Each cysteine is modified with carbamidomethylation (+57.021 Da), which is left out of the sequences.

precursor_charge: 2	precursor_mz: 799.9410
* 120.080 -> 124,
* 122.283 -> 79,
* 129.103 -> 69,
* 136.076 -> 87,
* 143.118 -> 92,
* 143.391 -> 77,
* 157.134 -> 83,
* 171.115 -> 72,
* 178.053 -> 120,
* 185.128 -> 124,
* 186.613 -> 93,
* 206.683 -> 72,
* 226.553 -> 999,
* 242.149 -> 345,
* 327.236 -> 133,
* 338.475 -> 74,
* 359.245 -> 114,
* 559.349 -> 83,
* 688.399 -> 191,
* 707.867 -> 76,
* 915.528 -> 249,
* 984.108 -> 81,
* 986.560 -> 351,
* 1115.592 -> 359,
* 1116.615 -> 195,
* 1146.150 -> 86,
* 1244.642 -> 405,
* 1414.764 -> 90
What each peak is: 359.245 (y_3); 559.349 (y_5); 688.399 (y_6); 915.528 (y_8); 986.560 (y_9); 1115.592 (y_10); 1244.642 (y_11); 1414.764 (y_13); 707.867 (y_13^2+); 185.128 (b_2); 242.149 (b_3); 157.134 (a_2)
Candidate: LAGLEEANIESLALR [firm, 99%]
Mods: none; Chemical formula: C69H119N19O24; Monoisotopic mass: 1597.8675 Da; Matched intensity: 50%; Bonds covered: 9 of 14; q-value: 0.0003

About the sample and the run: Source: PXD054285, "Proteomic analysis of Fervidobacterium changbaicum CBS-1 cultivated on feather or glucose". Organism: Fervidobacterium changbaicum. The sample: strain: CBS-1; genome: CP026721. Peptides were generated by digestion with trypsin. Mass spectrometer: Orbitrap Exploris 480.